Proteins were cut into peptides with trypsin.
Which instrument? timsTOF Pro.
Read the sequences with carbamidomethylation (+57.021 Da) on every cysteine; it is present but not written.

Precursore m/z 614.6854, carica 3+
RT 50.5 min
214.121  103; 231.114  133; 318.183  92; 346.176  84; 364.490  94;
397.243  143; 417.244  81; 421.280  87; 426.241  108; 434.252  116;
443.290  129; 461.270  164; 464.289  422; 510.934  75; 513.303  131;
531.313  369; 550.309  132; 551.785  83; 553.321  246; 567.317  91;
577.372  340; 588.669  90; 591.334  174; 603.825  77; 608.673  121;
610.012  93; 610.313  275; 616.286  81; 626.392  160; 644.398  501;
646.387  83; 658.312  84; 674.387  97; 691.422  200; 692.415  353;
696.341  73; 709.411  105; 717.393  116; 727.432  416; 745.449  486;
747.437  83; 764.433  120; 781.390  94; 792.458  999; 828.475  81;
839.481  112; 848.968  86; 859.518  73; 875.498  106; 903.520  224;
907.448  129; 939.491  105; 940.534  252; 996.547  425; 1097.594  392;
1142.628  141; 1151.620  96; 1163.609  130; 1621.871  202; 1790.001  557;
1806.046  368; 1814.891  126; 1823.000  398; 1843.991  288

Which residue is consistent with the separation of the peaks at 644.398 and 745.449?
Here the gap is 101.051, a match for threonine (T) with its residue mass of 101.048.

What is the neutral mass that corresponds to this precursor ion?
The m/z less the proton mass (1.00728), all multiplied by 3, is 1841.034 Da.

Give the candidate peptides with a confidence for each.
- KTSLTLTTGFTNLFLGK (confident)

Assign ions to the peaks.
y7: 792.458
b6: 644.398
b7: 745.449
y9: 996.547
y4: 464.289
b7-H2O: 727.432
y10: 1097.594
b5: 531.313
y5: 577.372
b9: 903.520
b15-NH3: 1621.871
y6: 691.422
y8-H2O++: 461.270
b6-H2O: 626.392
b5-H2O: 513.303
prec-H2O+++: 608.673
y6-NH3: 674.387
b11: 1151.620
int(FLG): 318.183
b11-H2O++: 567.317
y16-NH3++: 848.968
b8-H2O: 828.475